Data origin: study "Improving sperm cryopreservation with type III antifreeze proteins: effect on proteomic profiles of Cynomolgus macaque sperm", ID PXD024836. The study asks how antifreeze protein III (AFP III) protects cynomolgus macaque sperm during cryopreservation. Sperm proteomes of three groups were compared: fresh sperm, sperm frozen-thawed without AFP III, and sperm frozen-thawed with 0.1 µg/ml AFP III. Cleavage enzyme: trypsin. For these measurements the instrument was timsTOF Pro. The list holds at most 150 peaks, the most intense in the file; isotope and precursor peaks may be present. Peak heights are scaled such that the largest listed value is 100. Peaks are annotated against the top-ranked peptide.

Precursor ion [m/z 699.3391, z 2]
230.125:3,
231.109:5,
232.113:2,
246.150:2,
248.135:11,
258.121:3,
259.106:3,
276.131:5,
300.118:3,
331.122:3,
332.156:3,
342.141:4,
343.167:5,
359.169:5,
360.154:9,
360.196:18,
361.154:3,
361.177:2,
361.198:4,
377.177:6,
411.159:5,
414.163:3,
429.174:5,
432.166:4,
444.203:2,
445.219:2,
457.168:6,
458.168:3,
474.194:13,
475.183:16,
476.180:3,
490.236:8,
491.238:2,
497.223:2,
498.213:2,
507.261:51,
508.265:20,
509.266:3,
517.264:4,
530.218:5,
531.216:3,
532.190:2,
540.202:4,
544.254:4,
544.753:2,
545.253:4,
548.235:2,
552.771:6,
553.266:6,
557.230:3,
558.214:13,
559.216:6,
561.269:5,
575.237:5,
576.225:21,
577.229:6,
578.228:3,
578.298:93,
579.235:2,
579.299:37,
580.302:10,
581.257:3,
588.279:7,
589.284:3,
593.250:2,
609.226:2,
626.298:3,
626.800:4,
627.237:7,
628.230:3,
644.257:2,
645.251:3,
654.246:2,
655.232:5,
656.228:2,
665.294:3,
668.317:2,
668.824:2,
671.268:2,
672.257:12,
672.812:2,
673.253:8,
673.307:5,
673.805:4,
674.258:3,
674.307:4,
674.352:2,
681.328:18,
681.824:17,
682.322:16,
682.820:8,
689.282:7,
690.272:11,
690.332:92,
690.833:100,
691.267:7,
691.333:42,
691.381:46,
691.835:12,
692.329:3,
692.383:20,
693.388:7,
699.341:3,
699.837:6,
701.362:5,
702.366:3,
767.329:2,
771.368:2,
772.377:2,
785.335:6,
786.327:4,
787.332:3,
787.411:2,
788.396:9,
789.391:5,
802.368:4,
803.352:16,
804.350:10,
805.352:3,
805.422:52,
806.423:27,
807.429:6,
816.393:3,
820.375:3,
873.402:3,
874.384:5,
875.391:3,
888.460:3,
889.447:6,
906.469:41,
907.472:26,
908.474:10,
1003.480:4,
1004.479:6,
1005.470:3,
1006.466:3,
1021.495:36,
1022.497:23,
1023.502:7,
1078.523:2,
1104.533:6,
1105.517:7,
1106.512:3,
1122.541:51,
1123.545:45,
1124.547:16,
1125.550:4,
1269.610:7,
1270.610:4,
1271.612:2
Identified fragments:
y2: 246.150
y3: 360.196
y4: 507.261
y5: 578.298
y6: 691.381
y7: 805.422
y8: 906.469
y9: 1021.495
y10: 1122.541
y11: 1269.610
b2: 276.131
b3: 377.177
b5: 593.250
b7: 820.375
y3-NH3: 343.167
y4-NH3: 490.236
y5-NH3: 561.269
y6-NH3: 674.352
y7-NH3: 788.396
y8-H2O: 888.460
y8-NH3: 889.447
y9-H2O: 1003.480
y10-H2O: 1104.533
y10-NH3: 1105.517
y10-H2O++: 552.771
y10-NH3++: 553.266
y11-H2O++: 626.298
y11-NH3++: 626.800
b2-H2O: 258.121
b2-NH3: 259.106
b3-H2O: 359.169
b3-NH3: 360.154
b4-H2O: 474.194
b5-H2O: 575.237
b5-NH3: 576.225
b6-H2O: 689.282
b6-NH3: 690.272
b7-H2O: 802.368
b7-NH3: 803.352
b8-H2O: 873.402
b8-NH3: 874.384
a2: 248.135
p-H2O++: 690.332
p++: 699.341
int(DTN): 331.122
int(TDTN): 432.166
int(DTNL): 444.203
b3-NH3 isotope: 361.154
y3 isotope: 361.198
y4-NH3 isotope: 491.238
y4 isotope: 508.265
y4 2nd isotope: 509.266
b5-NH3 isotope: 577.229
b5-NH3 2nd isotope: 578.228
b5-NH3 3rd isotope: 579.235
y5 isotope: 579.299
y5 2nd isotope: 580.302
p-H2O++ isotope: 690.833
p-H2O++ 2nd isotope: 691.333
p-H2O++ 3rd isotope: 691.835
y6 isotope: 692.383
y6 2nd isotope: 693.388
b7-NH3 isotope: 804.350
b7-NH3 2nd isotope: 805.352
y7 isotope: 806.423
y7 2nd isotope: 807.429
b8-NH3 isotope: 875.391
y8 isotope: 907.472
y8 2nd isotope: 908.474
y9 isotope: 1022.497
y9 2nd isotope: 1023.502
y10-NH3 isotope: 1106.512
y10 isotope: 1123.545
y10 2nd isotope: 1124.547
y10 3rd isotope: 1125.550
y11 isotope: 1270.610
y11 2nd isotope: 1271.612
Candidates: {"QFTDTNLAFNAR": "99%"}
Formula: C61H92N18O20 | Calculated mass: 1396.6735 Da | Precursor mass error: -7.1 ppm | Matched intensity: 78% | Backbone bonds with an ion: 10 of 11 | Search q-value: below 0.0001 | Measured neutral mass: 1396.664 Da | Order not shown by the fragments: A11-R12